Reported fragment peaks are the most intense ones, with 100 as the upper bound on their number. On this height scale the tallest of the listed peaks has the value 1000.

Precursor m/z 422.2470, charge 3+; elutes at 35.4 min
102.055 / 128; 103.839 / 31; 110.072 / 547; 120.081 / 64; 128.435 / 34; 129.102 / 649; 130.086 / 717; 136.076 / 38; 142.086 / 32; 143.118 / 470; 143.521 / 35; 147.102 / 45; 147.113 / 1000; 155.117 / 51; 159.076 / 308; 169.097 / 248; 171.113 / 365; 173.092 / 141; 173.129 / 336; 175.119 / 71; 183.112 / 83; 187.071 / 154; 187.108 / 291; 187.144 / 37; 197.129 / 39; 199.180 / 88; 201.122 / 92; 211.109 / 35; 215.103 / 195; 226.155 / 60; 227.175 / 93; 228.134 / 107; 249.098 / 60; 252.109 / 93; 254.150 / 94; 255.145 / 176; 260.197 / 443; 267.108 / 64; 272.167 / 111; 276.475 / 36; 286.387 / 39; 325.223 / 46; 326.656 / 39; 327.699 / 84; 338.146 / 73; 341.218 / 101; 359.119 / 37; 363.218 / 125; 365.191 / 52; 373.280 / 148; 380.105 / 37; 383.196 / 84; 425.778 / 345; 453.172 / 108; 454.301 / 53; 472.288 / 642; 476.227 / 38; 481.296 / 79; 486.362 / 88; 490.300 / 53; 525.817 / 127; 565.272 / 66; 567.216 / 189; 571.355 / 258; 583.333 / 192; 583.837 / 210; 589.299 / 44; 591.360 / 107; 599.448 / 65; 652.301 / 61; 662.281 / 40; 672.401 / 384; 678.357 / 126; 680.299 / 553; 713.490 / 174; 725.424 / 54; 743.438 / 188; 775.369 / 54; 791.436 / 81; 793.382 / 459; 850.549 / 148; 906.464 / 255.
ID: VDAEHNLLLIK - confident, 99%
Elemental formula: C57H97N15O17; Calculated monoisotopic mass: 1263.7187 Da; Mass error: +0.4 ppm; Observed mass: 1263.719 Da; Residues whose order the peaks leave open: none
Identified fragments: [(147.113, "y1"), (130.086, "y1-NH3"), (129.102, "y1-H2O"), (110.072, "Imm-H"), (260.197, "y2"), (425.778, "y7^2"), (187.108, "a2"), (583.837, "y10^2 isotope"), (215.103, "b2"), (583.333, "y10^2"), (713.490, "y6"), (373.280, "y3"), (850.549, "y7"), (102.055, "Imm-E"), (525.817, "y9^2"), (453.172, "DAEH internal"), (341.218, "NLL internal"), (486.362, "y4"), (481.296, "y8-H2O^2"), (338.146, "AEH internal"), (599.448, "y5"), (490.300, "y8^2"), (454.301, "NLLL internal"), (365.191, "HNL internal"), (187.144, "y3^2")]
Probably mixed in: VATVSLPR (2+, m/z 421.76): b2 171.113, y1 175.119, y4 472.288, y5 571.355, y6 672.401, y7 743.438

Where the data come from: Proteolysis: trypsin. MS instrument: Q Exactive HF | fragmentation: HCD.